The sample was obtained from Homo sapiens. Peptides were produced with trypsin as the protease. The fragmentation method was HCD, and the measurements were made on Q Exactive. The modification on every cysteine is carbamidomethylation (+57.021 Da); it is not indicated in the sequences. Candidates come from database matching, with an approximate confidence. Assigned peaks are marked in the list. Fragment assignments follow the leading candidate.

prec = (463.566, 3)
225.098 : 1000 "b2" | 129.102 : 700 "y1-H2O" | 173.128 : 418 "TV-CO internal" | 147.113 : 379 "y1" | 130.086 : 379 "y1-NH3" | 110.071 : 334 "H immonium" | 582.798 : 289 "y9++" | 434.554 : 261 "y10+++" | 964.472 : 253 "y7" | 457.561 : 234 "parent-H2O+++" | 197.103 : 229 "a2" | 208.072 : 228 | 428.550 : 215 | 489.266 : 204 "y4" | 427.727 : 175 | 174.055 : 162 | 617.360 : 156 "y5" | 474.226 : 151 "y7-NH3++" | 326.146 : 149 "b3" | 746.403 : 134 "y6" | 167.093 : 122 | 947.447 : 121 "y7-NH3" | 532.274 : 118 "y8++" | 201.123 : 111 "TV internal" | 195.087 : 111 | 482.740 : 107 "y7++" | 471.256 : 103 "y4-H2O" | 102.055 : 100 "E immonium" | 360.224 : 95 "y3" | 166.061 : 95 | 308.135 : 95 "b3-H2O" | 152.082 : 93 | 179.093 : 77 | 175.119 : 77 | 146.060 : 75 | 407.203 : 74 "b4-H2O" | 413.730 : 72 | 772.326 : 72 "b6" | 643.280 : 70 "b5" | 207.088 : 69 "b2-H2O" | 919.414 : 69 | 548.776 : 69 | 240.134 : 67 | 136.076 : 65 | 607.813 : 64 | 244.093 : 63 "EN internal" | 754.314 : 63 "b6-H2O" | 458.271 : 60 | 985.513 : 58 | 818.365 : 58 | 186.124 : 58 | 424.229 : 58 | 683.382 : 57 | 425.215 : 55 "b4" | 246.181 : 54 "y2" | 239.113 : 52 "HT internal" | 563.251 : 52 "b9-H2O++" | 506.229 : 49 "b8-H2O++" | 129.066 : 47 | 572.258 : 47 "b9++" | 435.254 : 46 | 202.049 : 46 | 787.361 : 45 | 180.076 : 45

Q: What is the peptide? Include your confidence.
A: SHTVW[+31.9898]EKENVK
Estimated confidence: probable, 90%